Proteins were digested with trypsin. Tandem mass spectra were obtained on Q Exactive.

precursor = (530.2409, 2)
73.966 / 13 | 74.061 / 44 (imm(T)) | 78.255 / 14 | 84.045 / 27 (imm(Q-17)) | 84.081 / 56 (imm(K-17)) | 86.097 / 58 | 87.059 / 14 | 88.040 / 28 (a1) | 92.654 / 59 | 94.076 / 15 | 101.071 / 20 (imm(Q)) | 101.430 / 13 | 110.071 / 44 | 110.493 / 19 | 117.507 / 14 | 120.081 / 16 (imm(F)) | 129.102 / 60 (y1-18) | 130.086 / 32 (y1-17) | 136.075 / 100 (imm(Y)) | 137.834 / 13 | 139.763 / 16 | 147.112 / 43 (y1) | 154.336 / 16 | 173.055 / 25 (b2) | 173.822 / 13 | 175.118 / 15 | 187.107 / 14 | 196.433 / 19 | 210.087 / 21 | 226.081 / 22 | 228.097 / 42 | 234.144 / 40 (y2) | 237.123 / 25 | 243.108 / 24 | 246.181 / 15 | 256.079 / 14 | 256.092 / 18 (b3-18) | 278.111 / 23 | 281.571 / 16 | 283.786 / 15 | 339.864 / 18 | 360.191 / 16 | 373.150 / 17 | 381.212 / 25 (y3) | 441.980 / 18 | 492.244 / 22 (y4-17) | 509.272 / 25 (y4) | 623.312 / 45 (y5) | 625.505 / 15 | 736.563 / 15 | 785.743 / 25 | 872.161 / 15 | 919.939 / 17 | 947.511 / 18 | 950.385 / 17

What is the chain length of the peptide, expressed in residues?
It contains 9 residues.

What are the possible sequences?
DGTYNQFSK (almost certain)

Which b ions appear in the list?
b2.

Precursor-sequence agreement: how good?
The error is +0.3 ppm relative to the theoretical m/z of 530.2407.